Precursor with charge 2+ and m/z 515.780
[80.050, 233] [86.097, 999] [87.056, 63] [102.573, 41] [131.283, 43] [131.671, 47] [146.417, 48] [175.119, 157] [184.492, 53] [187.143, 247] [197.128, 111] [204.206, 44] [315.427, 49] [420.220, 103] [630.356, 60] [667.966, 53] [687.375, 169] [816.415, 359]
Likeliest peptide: ITEGPITGSR
Match probability: 0.99
Modifications: none; Molecular formula: C43H75N13O16; Theoretical neutral mass: 1029.5455 Da; Share of listed intensity explained: 77%; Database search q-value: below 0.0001; Protein: Putative polyketide cyclase/dehydrase (NVIE_011330, A0A060HFH4); Protein positions: 76-85; Species: Nitrososphaera viennensis; Neutral mass: 1029.545 Da
What each peak is: y1 = 175.119 | y4 = 420.220 | y6 = 630.356 | y7 = 687.375 | y8 = 816.415 | b2-H2O = 197.128 | a2 = 187.143 | imm L/I = 86.097

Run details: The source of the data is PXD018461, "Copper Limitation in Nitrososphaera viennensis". Derived from Nitrososphaera viennensis EN76. Sample conditions: strain: EN76; material: cells; treatment: copper limitation (TETA chelator); time: 13 days; extract: TRIzol protein extract. The proteins had been digested by trypsin. Instrument | Q Exactive Plus. The software merged each recognised isotope cluster into one peak at charge 1.